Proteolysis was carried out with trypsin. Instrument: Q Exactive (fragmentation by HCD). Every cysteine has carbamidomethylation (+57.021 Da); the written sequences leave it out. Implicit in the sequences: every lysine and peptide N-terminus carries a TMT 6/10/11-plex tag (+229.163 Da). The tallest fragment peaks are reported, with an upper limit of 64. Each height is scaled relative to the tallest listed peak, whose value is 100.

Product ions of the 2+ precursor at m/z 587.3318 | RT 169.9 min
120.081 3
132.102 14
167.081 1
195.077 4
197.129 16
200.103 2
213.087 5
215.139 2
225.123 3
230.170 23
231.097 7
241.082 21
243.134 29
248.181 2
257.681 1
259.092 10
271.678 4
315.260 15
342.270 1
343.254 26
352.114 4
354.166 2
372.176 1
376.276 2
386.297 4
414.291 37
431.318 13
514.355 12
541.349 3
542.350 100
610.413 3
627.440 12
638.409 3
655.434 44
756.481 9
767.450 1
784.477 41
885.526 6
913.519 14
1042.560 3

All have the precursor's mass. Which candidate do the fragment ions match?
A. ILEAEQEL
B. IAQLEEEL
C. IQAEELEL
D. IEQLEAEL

Answer: B
Match counts for b and y ions: 4 for A, 8 for B, 5 for C and 4 for D.

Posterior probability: 0.99
Marked peaks:
542.350  b3
655.434  b4
784.477  b5
414.291  b2
243.134  y2-H2O
343.254  b1
230.170  whole tag
241.082  internal-EE-H2O
315.260  a1
132.102  y1
913.519  b6
627.440  a4
514.355  a3
259.092  internal-EE
756.481  a5
231.097  internal-EE-CO
885.526  a6
386.297  a2
1042.560  b7
638.409  b4-NH3
200.103  internal-AQ
767.450  b5-NH3
372.176  y3-H2O